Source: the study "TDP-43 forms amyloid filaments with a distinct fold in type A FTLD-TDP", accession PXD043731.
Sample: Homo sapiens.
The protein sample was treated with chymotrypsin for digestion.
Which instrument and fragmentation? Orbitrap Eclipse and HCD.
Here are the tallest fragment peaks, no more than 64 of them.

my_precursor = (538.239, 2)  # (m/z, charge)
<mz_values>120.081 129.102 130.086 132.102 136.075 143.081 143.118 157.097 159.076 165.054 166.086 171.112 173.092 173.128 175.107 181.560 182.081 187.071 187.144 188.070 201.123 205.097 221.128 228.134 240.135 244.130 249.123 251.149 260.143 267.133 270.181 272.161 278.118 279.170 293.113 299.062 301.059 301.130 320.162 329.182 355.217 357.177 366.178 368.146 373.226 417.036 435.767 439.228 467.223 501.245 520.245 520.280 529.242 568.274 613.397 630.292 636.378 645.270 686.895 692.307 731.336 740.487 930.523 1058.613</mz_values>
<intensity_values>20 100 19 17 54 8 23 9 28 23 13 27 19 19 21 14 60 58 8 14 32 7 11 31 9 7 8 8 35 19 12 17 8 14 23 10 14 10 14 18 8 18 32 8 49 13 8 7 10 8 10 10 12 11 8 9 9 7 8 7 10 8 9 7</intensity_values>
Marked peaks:
  182.081 y1 +Y
  645.270 y4 +HYY
  568.274 b5
  731.336 b6 +Y
  366.178 b6++
  175.107 a2
  529.242 prec-H2O++
  136.075 immonium Y
Assignment: TTDLHYYY
Confidence in the match: 0.95
Formula: C51H66N10O16 | Monoisotopic mass: 1074.4658 Da | Matched intensity: 18% | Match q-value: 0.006 | Species: Homo sapiens | Precursor neutral mass: 1074.463 Da | Order not shown by the fragments: T1-L4